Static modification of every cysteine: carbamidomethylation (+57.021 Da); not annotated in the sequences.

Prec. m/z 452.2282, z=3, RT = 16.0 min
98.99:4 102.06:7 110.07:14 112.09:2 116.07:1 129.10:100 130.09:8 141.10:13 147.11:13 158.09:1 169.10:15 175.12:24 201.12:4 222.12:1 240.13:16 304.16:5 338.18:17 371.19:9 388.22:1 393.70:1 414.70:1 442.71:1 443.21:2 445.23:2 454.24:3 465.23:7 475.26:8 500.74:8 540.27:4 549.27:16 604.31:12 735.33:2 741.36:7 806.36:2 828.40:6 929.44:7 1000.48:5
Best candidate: EKPATSHEQATR, very strong
PTMs: none | Formula: C55H91N19O21 | Calculated mass: 1353.6637 Da | Precursor error: -0.7 ppm | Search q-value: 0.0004 | From protein: Uncharacterized protein (LMXM_32_2270, E9B466) | Location: 108-119 | Taxon: Leishmania mexicana | Measured neutral mass: 1353.663 Da | Order taken from the database: E1-K2, Q9-A10
Matched peaks: y1 at 175.12 | b2-H2O at 240.13 | y10^2+ at 549.27 | b3-H2O^2+ at 169.10 | imm H at 110.07 | y5 at 604.31 | y6^2+ at 371.19 | y4 at 475.26 | y9^2+ at 500.74 | y8 at 929.44 | y8^2+ at 465.23 | y6 at 741.36 | a1 at 102.06 | y7 at 828.40 | y9 at 1000.48 | b10^2+ at 540.27 | imm R-NH3 at 112.09 | y1-NH3 at 158.09 | y7^2+ at 414.70

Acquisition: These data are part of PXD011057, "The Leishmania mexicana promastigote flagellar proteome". Sample source (organism): Leishmania mexicana MHOM/GT/2001/U1103. Calcium shock and shearing, sucrose gradient centrifugation, 1% octylglucoside soluble/insoluble split; SDS-PAGE lanes cut into eight gel slices, TCEP/iodoacetamide, PNGase F deglycosylation, trypsin digestion, C18 desalting; Ultimate 3000 RSLCnano coupled to Q Exactive Orbitrap. Recorded for this sample: run type: fraction series; time: promastigote stage; material: deflagellated cell bodies; extract: detergent-soluble (1% octylglucoside supernatant); fraction: gel slice 3. Protease: trypsin. Run on Q Exactive.